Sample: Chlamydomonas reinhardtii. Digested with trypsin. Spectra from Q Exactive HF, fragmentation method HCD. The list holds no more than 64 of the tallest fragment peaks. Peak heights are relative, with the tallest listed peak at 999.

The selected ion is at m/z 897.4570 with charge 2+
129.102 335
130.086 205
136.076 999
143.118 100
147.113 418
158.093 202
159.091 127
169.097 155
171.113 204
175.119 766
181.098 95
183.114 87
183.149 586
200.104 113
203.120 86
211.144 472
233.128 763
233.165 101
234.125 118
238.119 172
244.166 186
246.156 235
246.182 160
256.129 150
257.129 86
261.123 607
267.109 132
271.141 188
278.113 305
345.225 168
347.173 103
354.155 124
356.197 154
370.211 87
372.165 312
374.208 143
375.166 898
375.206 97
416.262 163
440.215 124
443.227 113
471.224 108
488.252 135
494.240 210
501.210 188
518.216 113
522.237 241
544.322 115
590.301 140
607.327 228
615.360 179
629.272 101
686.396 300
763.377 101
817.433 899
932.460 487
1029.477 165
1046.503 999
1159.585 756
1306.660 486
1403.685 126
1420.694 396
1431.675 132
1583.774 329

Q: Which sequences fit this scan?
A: LPYNFLNDMAAQAVAR, very strong

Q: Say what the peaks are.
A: 175.119 = y1, 246.156 = y2, 345.225 = y3, 416.262 = y4, 544.322 = y5, 615.360 = y6, 686.396 = y7, 817.433 = y8, 932.460 = y9, 1046.503 = y10, 1159.585 = y11, 1306.660 = y12, 1420.694 = y13, 1583.774 = y14, 211.144 = b2, 374.208 = b3, 488.252 = b4, 158.093 = y1-17, 1029.477 = y10-17, 1403.685 = y13-17, 356.197 = b3-18, 471.224 = b4-17, 1431.675 = b13-18, 183.149 = a2, 143.118 = internal-AV-28, 171.113 = internal-AV, 200.104 = internal-AQ, 233.128 = internal-PY-28, 261.123 = internal-PY, 271.141 = internal-AAQ, 278.113 = internal-YN, 370.211 = internal-AQAV, 375.166 = internal-PYN, 375.206 = internal-NFL, 522.237 = internal-PYNF, 136.076 = Imm-Y